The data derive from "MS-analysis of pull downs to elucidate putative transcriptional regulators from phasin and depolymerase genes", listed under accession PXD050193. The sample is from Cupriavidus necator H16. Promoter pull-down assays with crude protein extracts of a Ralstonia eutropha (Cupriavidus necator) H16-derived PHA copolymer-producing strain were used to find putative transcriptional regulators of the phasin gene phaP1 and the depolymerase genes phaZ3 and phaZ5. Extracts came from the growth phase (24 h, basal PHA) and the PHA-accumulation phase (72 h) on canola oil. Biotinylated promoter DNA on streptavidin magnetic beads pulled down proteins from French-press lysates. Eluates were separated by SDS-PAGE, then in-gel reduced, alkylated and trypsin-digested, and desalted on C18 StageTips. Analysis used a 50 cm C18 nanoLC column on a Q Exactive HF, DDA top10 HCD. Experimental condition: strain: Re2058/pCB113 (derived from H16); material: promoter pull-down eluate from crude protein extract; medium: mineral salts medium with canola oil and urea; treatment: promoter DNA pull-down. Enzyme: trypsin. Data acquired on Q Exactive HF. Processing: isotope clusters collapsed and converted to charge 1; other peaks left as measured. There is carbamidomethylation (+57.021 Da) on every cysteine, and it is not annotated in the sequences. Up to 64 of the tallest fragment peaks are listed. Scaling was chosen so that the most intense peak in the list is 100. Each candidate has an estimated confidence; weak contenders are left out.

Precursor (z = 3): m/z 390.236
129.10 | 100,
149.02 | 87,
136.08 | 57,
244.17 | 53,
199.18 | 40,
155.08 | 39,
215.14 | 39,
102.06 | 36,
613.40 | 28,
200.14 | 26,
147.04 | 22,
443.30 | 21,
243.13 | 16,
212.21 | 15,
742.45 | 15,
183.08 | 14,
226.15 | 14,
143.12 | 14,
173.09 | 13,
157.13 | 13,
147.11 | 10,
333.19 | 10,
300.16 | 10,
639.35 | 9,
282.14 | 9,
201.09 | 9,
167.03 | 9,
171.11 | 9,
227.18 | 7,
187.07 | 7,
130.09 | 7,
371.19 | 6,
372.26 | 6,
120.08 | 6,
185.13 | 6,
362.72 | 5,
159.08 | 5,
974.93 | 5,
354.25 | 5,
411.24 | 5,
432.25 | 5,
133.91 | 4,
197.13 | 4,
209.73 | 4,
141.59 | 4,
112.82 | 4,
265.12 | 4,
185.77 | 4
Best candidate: EALIEGLAKPK (firm)
Mods: none
Theoretical neutral mass: 1167.6863 Da
Cleavages seen: 7 of 10
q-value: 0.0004
Neutral mass: 1167.686 Da
Order not fixed by the main ion series: E1-A2, G6-L7
Peaks accounted for:
102.06,a1+
129.10,y1-H2O+
130.09,y1-NH3+
147.11,y1+
173.09,a2+
183.08,b2-H2O+
201.09,b2+
226.15,y2-H2O+
244.17,y2+
282.14,int. IEG-H2O
300.16,int. IEG
354.25,y3-H2O+
362.72,y7-H2O++
371.19,int. EGLA
372.26,y3+
443.30,y4+
613.40,y6+
742.45,y7+